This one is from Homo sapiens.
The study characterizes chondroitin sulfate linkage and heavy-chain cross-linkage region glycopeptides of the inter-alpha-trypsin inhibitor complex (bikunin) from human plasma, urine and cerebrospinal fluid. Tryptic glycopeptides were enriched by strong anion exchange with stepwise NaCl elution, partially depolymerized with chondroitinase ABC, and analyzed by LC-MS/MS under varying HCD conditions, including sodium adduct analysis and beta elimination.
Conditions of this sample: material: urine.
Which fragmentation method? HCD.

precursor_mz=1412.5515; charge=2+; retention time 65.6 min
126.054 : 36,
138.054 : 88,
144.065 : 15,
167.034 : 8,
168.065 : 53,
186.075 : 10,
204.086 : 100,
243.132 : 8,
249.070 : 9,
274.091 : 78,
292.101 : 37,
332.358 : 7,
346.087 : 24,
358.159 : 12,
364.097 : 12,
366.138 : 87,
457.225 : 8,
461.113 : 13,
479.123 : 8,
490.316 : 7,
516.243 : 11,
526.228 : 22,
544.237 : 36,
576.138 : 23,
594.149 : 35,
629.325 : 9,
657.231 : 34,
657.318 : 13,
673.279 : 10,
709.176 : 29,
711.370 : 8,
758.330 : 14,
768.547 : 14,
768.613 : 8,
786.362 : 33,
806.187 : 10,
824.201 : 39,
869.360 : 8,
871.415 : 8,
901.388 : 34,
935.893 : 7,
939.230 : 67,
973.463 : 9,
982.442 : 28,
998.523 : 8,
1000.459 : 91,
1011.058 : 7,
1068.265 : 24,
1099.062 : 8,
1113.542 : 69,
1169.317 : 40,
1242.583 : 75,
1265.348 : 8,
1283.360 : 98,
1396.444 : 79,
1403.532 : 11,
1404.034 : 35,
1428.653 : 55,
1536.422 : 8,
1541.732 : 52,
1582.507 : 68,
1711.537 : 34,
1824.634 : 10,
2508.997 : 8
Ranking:
#1 LEDWLEDVLEGEINTEDDDDDDDD (99%)
Modifications: none; Formula: C115H166N26O57; Theoretical neutral mass: 2823.0890 Da; Explained intensity: 64%; Protein match: Calsequestrin-1 (CASQ1, P31415); Neutral mass: 2823.088 Da
Marked peaks:
243.132  b2
249.070  y2
346.087  y3-H2O
358.159  b3
364.097  y3
457.225  internal LEDV
461.113  y4-H2O
479.123  y4
516.243  a4
526.228  b4-H2O
544.237  b4
576.138  y5-H2O
594.149  y5
629.325  a5
657.318  b5
709.176  y6
786.362  b6
806.187  y7-H2O
824.201  y7
901.388  b7
939.230  y8
982.442  b8-H2O
1000.459  b8
1068.265  y9
1113.542  b9
1169.317  y10
1242.583  b10
1265.348  y11-H2O
1283.360  y11
1396.444  y12
1403.532  precursor-H2O 2+
1404.034  precursor-NH3 2+
1428.653  b12
1541.732  b13
1582.507  y14
1711.537  y15
1824.634  y16